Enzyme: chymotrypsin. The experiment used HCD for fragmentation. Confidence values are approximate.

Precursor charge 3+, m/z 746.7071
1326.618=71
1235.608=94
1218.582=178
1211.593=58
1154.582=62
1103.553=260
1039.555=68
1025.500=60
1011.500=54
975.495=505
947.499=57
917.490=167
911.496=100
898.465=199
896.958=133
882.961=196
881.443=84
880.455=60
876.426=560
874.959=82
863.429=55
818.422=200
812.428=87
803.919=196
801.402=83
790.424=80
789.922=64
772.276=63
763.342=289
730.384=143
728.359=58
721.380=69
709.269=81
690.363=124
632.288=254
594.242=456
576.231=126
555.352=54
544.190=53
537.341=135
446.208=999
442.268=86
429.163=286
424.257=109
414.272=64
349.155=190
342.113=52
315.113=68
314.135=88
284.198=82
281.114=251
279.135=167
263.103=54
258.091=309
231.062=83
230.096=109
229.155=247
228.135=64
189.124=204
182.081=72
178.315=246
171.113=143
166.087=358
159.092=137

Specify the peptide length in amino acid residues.
Residue count: 19.

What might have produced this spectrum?
1. DGSM[Oxidation]RTVIVQDKIFWPC[Carbamidomethyl]GL (99%)

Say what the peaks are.
446.208 -> y4, 876.426 -> b8, 975.495 -> b9, 258.091 -> int(PC[Carbamidomethyl]), 763.342 -> b7, 1103.553 -> b10, 632.288 -> y5, 189.124 -> y2, 803.919 -> b14++, 349.155 -> y3, 1218.582 -> b11, 730.384 -> b13++, 171.113 -> y2-H2O, 159.092 -> W immonium, 896.958 -> b15++, 230.096 -> int(PC[Carbamidomethyl]-CO), 911.496 -> b9-CH4SO, 812.428 -> b8-CH4SO, 721.380 -> b13-H2O++, 315.113 -> int(PC[Carbamidomethyl]G), 1039.555 -> b10-CH4SO, 228.135 -> int(VQ), 1154.582 -> b11-CH4SO, 1025.500 -> b17++, 947.499 -> a9

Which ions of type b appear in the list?
b7, b8, b9, b10, b11, b13, b14, b15 and b17.

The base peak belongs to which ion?
The peak at m/z 446.208 comes from y4, that is, the last 4 residues (PCGL), charge 1+.